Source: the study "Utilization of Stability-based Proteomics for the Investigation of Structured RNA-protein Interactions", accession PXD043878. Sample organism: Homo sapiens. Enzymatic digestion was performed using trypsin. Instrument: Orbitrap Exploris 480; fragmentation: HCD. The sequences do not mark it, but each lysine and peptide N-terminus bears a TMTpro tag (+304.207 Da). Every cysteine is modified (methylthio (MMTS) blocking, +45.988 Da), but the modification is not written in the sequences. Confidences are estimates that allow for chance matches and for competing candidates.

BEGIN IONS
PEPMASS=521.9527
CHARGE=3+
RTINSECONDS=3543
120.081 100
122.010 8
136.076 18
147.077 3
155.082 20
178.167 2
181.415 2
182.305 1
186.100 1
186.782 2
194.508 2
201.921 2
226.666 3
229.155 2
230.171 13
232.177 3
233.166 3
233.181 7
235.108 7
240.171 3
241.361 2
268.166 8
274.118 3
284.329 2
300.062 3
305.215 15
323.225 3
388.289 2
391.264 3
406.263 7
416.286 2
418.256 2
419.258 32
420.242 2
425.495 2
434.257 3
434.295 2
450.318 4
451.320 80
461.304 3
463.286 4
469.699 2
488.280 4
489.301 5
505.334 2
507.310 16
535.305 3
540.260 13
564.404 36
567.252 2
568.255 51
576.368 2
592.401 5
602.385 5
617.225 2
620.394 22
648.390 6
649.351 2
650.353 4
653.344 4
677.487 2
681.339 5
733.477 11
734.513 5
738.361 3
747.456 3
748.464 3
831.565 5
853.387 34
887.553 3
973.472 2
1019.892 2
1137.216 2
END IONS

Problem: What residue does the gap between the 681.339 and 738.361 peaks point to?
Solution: Observed difference: 57.022. Matching residue: glycine (G). Residue mass: 57.021.

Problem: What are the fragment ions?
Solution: 120.081 (Imm-F), 305.215 (whole tag), 391.264 (a1), 419.258 (b1), 434.295 (y1-NH3), 451.320 (y1), 540.260 (a2), 564.404 (y2), 568.255 (b2), 653.344 (a3), 681.339 (b3), 738.361 (b4), 853.387 (b5)

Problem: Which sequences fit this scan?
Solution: NCIGDFLK
Confidence: 0.99

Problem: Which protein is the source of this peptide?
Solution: Cullin-associated NEDD8-dissociated protein 1 (CAND1, Q86VP6), residues 1006 to 1013.

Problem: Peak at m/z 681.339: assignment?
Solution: The ion b3 gives the peak at m/z 681.339; it corresponds to the first 3 residues (NCI), charge 1+.

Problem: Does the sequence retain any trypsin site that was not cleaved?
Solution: No site was missed.

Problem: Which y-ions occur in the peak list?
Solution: y1 and y2.